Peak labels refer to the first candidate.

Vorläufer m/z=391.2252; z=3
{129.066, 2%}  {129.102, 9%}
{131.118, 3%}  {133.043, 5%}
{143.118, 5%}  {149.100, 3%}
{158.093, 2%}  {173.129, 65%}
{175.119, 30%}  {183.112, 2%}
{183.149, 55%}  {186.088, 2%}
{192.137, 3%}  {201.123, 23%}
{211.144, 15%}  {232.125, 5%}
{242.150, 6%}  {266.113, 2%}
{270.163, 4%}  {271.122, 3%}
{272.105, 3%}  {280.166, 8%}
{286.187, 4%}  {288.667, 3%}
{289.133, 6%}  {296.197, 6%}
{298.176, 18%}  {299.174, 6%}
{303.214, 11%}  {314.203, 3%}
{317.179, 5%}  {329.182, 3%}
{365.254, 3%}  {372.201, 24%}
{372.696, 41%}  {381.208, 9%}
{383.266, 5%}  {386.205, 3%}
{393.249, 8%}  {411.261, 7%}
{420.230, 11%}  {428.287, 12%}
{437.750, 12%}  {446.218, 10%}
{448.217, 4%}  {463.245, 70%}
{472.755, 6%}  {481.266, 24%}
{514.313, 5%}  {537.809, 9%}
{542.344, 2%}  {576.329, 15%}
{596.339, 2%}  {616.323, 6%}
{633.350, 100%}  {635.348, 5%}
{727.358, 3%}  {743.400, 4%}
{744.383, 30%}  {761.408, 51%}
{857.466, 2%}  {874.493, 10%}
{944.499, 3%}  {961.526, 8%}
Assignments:
immonium C(cam)	133.043
y1-NH3	158.093
internal-LS-CO	173.129
y1	175.119
internal-LS-H2O	183.112
a2	183.149
internal-QG	186.088
internal-LS	201.123
b2	211.144
y3²⁺	232.125
internal-LQ	242.150
b3-H2O	280.166
y2-NH3	286.187
y4²⁺	288.667
internal-C(cam)K	289.133
b3	298.176
internal-LQG	299.174
y2	303.214
y5²⁺	317.179
internal-SLQ	329.182
y6-NH3²⁺	372.696
y6²⁺	381.208
a4	383.266
internal-SLQG	386.205
b4-H2O	393.249
b4	411.261
y7²⁺	437.750
y3-NH3	446.218
y3	463.245
y8-NH3²⁺	472.755
y8²⁺	481.266
y9²⁺	537.809
y4	576.329
b6	596.339
y5-NH3	616.323
y5	633.350
y6-NH3	744.383
y6	761.408
y7-NH3	857.466
y7	874.493
y8-NH3	944.499
y8	961.526
Suggested sequence: PLSLQGIC(cam)KR
Certainty: secure
Mods: carbamidomethylation on C8
Intensity explained: 85%
Measured neutral mass: 1170.654 Da

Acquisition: Conditions of this sample: run type: standard. Spectra were acquired by HCD fragmentation. Sample: chemically synthesised peptides.